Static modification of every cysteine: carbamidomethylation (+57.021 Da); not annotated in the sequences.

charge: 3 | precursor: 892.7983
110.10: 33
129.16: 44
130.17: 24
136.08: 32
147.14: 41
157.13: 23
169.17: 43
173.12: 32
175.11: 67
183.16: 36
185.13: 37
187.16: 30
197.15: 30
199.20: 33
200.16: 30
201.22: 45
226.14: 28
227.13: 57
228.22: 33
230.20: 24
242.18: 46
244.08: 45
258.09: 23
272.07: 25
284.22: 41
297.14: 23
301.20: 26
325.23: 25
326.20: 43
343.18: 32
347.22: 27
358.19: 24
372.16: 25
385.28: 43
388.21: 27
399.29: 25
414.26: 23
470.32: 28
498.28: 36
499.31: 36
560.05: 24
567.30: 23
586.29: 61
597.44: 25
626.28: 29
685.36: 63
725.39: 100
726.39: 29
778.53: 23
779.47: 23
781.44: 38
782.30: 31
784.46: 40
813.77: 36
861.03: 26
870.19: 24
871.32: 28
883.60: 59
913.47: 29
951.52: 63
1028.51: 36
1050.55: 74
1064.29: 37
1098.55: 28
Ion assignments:
175.11,y1
385.28,y3
499.31,y4
586.29,y5
685.36,y6
343.18,y6^2+
784.46,y7
913.47,y8
1028.51,y9
813.77,y15^2+
226.14,b2
325.23,b3
626.28,b6
725.39,b7
951.52,b9
1050.55,b10
157.13,y1-H2O
297.14,a3
726.39,b7 iso1
Candidate: KPVSDVVPEVPVSGEEDEVVSNPLR
P(correct): 0.99
Could also be: n/a
Modified residues: none | Monoisotopic mass: 2675.3654 Da | Precursor mass error: +2.9 ppm | Backbone bonds with an ion: 14 of 24 | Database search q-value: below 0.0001 | Neutral mass: 2675.373 Da | Order not shown by the fragments: K1-P2, S4-V6, P8-E9, P11-E16, P23-L24

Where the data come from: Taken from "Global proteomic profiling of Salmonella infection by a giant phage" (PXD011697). Biological source: Salmonella phage SPN3US. Sample details: material: cells; medium: M9CA medium with glucose. Cleavage enzyme: trypsin. Instrument: Orbitrap Fusion Lumos. Fragments were measured at unit resolution, so match them within 0.5 m/z.